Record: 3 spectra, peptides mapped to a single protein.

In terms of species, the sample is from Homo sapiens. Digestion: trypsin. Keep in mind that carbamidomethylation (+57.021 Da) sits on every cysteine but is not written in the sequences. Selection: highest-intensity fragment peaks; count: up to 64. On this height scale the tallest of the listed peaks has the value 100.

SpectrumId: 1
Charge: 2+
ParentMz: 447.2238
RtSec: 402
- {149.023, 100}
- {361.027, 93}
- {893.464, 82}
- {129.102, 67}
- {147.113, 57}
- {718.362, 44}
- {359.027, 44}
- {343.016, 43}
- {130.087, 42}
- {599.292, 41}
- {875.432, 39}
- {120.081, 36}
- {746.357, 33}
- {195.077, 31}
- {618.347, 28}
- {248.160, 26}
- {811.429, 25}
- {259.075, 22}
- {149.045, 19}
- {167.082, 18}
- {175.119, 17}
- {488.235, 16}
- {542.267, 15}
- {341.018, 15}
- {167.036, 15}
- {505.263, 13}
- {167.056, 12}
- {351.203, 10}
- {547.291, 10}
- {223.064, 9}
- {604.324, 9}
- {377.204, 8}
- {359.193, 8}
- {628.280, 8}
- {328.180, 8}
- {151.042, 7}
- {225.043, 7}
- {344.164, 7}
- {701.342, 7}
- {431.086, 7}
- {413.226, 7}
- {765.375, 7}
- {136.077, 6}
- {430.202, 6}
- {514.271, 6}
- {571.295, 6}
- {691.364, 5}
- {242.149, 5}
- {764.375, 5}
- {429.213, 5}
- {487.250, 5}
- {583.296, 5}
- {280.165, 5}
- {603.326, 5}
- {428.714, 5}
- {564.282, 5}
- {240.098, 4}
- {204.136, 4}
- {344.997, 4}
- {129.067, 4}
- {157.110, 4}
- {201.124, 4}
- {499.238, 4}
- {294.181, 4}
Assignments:
y(1)	147.113
y(2)	248.160
y(3)	377.204
y(4)	505.263
y(5)	618.347
y(6)	765.375
y(1)-H2O	129.102
y(1)-NH3	130.087
y(3)-H2O	359.193
y(4)-H2O	487.250
y(4)-NH3	488.235
b(2)-NH3	259.075
b(4)-H2O	499.238
b(5)-H2O	628.280
Proposed sequence: QM(ox)IQETK [high]

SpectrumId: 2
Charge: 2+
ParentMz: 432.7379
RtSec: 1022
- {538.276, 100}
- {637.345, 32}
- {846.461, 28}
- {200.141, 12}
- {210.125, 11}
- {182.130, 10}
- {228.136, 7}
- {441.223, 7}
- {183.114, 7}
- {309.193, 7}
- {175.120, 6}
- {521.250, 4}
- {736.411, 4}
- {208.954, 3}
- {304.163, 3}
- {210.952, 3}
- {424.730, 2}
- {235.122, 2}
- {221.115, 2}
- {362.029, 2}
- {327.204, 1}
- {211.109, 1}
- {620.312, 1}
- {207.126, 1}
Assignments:
y(1)	175.120
y(2)	304.163
y(3)	441.223
y(4)	538.276
y(5)	637.345
y(6)	736.411
b(2)	228.136
b(3)	327.204
y(4)-NH3	521.250
y(5)-NH3	620.312
b(2)-H2O	210.125
b(2)-NH3	211.109
b(3)-H2O	309.193
a(2)	200.141
internal PH-CO	207.126
internal PH	235.122
Proposed sequence: QVVPHER [high]

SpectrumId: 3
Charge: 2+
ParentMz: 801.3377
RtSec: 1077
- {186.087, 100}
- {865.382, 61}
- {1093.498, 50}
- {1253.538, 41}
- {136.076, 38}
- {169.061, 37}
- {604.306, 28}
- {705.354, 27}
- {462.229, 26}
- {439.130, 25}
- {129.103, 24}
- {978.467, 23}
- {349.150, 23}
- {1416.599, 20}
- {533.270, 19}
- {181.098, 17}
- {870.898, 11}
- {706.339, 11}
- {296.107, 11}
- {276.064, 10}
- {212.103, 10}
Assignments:
y(4)	462.229
y(5)	533.270
y(6)	604.306
y(7)	705.354
y(8)	865.382
y(9)	978.467
y(10)	1093.498
y(11)	1253.538
y(12)	1416.599
b(2)	186.087
b(3)	349.150
y(1)-H2O	129.103
b(2)-NH3	169.061
internal CD	276.064
internal YCD	439.130
imm. Y	136.076
Proposed sequence: GQYCDICTAANSNK [high]

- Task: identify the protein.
  Laminin subunit alpha-5 (LAMA5, O15230).